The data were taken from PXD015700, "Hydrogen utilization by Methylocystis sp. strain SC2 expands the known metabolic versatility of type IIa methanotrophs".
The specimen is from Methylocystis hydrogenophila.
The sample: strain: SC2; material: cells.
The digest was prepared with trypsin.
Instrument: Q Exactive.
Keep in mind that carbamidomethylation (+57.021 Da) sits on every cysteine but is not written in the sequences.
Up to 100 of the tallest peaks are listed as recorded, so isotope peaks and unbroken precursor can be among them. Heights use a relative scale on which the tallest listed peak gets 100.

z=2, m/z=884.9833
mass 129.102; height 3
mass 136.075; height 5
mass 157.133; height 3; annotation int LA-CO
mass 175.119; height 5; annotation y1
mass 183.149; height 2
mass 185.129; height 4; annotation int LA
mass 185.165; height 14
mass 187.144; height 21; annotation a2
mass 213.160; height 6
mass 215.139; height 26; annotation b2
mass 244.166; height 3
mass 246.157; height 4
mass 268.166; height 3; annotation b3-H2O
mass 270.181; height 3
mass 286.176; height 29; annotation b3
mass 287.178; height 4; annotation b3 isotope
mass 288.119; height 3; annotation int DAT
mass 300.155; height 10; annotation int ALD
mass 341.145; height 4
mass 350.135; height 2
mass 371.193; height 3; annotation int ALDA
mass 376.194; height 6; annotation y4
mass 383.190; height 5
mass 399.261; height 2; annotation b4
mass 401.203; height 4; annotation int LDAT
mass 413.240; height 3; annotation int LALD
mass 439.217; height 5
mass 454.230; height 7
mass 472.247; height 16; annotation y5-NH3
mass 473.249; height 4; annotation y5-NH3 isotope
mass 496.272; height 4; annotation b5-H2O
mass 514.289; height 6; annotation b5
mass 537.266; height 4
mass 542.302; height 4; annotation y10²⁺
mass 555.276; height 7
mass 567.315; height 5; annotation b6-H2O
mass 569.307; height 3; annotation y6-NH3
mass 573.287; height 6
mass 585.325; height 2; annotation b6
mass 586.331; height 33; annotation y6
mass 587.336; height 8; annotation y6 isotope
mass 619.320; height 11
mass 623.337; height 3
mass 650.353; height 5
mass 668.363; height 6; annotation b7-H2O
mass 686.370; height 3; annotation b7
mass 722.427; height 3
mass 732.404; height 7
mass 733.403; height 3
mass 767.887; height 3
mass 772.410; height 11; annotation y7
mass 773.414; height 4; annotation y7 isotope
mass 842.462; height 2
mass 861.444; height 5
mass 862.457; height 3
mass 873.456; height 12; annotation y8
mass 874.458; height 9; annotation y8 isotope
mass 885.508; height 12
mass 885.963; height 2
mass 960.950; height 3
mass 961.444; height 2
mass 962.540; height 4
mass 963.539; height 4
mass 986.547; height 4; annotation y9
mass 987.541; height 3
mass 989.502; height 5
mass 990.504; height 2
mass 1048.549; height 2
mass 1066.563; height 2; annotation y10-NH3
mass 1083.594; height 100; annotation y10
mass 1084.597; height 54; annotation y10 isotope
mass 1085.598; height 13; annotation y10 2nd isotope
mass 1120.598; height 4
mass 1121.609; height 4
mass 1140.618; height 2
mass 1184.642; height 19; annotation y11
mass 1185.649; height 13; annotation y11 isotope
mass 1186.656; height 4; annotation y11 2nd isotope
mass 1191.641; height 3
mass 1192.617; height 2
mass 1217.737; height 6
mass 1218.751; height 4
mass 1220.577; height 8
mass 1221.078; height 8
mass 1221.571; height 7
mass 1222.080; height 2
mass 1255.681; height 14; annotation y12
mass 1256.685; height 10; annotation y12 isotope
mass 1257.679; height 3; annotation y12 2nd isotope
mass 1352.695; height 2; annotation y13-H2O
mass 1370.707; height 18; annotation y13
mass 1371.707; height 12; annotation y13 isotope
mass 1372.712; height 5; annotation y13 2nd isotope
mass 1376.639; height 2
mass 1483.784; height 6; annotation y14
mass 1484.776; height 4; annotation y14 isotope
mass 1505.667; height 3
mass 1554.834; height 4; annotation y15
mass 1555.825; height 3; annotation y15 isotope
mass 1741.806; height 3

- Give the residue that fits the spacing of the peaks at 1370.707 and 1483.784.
  Gap of 113.077 observed, consistent with residue mass 113.084 for leucine or isoleucine (L/I).

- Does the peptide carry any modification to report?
  None to report.

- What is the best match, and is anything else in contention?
  1. TLALDATPITWPIGSGR (99%)

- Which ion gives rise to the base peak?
  m/z: 1083.594 | Ion: y10 | Description: the last 10 residues (PITWPIGSGR), charge 1+

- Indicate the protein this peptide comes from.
  Peptide chain release factor 3 (prfC, A0ABX6EKQ2, Methylocystis rosea), residues 160 to 176.

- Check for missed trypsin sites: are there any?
  No missed sites.